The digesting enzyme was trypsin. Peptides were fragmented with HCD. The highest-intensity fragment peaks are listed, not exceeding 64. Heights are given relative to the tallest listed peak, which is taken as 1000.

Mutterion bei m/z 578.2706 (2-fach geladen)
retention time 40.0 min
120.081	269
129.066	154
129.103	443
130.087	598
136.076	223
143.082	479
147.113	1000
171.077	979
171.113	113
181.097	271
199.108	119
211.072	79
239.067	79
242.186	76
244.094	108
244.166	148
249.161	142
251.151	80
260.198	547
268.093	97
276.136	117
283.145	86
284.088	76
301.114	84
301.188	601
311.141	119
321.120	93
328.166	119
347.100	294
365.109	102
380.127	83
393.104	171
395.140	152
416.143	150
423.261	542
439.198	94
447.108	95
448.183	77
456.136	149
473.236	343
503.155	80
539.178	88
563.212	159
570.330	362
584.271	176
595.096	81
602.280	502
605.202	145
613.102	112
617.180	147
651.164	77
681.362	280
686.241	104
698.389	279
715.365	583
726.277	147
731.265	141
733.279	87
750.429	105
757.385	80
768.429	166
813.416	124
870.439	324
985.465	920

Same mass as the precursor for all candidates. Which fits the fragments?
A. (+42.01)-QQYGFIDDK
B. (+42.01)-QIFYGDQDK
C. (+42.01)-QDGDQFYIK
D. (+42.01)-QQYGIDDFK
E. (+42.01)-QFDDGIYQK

C
Matched fragment ions of the b and y series: 3 for A, 3 for B, 10 for C, 3 for D and 3 for E.

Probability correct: 99%
Ion assignments: [(120.081, "immonium F"), (129.103, "y1-H2O"), (130.087, "y1-NH3"), (136.076, "immonium Y"), (143.082, "a1"), (147.113, "y1"), (171.077, "b1"), (242.186, "y2-H2O"), (244.094, "DQ internal"), (260.198, "y2"), (268.093, "b2-H2O"), (276.136, "QF internal"), (283.145, "FY-CO internal"), (301.114, "GDQ internal"), (311.141, "FY internal"), (416.143, "DGDQ internal"), (423.261, "y3"), (439.198, "QFY internal"), (448.183, "GDQF internal"), (570.330, "y4"), (681.362, "y5-NH3"), (698.389, "y5"), (733.279, "b6"), (813.416, "y6"), (870.439, "y7"), (985.465, "y8")]